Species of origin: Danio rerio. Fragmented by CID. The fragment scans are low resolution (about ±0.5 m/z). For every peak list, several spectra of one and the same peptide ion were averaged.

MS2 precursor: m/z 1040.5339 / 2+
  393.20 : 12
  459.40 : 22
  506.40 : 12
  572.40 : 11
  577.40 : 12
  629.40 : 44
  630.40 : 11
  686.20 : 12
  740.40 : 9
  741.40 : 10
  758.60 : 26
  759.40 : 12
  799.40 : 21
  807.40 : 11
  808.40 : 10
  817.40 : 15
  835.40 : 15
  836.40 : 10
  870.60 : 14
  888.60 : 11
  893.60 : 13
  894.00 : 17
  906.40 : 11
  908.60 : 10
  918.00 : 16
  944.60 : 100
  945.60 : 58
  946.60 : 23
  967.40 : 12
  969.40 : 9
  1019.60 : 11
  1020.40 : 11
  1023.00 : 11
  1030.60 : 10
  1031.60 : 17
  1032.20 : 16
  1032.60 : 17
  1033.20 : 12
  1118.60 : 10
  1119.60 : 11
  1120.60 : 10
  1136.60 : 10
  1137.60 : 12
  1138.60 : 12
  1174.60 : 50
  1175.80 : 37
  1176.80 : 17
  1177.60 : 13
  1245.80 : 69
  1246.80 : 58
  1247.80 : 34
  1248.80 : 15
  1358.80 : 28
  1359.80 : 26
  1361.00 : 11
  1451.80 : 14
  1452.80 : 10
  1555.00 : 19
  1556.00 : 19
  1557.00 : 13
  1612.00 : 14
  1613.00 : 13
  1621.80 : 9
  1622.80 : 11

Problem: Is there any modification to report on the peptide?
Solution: No, none.

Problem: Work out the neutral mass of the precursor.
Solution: 2079.053 Da, obtained as 2 × (m/z − 1.00728).

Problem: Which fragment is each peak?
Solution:
y4+: 459.40
y5+ +L: 572.40
y6+ +G: 629.40
y7+ +E: 758.60
y8+ +W: 944.60
y10+ +MV: 1174.60
y11+ +A: 1245.80
y12+ +L: 1358.80
y14+ +PV: 1555.00
y15+ +G: 1612.00
y17++ +SS: 893.60
b8+: 835.40
b9+ +A: 906.40
b11+ +MV: 1136.60
b13+ +WE: 1451.80
b15+ +GL: 1621.80
y7-NH3+: 741.40
b8-H2O+: 817.40
b9-H2O+: 888.60
b10-H2O+: 1019.60
b11-H2O+: 1118.60
a8+: 807.40
p-H2O++: 1031.60
y6+ isotope: 630.40
y7+ isotope: 759.40
b8+ isotope: 836.40
y8+ isotope: 945.60
y11+ isotope: 1246.80
y12+ isotope: 1359.80
b13+ isotope: 1452.80
y14+ isotope: 1556.00
y15+ isotope: 1613.00
b15+ isotope: 1622.80

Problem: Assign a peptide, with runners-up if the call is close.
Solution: YMSSGPVLAMVWEGLNVVK
Confidence: high, 99%
Lower-ranked matches: none close

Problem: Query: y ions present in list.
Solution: y4, y5, y6, y7, y8, y10, y11, y12, y14, y15 and y17.

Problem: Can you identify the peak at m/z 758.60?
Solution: The m/z 758.60 peak is y7+, meaning the last 7 residues (EGLNVVK), charge 1+.

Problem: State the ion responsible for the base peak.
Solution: m/z: 944.60 | Ion: y8+ | Description: the last 8 residues (WEGLNVVK), charge 1+